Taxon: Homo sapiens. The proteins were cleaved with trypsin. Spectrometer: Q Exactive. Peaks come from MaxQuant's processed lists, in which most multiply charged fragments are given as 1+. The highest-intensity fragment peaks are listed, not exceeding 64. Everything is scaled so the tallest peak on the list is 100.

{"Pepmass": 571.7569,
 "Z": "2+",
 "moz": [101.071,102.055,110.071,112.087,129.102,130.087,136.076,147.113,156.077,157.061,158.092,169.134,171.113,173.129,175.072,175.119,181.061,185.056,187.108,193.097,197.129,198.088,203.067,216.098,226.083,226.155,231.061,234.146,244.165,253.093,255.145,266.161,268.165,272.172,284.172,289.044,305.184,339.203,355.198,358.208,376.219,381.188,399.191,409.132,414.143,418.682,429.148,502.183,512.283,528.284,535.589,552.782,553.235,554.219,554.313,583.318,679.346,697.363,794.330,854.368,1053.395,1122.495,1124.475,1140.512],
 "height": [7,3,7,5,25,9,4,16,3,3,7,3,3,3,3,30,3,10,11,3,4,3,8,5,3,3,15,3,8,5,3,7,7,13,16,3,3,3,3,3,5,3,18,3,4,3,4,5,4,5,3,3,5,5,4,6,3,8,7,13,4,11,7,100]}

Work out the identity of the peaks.
- y1-H2O, 129.102
- y1, 147.113
- y2, 284.172
- b2, 231.061
- y1-NH3, 130.087
- a2, 203.067
- y6, 697.363
- y2-H2O, 266.161
- imm(H), 110.071
- imm(Q), 101.071
- y5, 583.318
- y4, 512.283
- y3-H2O, 381.188
- y6-H2O, 679.346

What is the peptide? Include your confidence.
1. DDSQNAIDHK - 0.99

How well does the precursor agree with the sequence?
The error is -0.6 ppm, given a calculated m/z of 571.7573.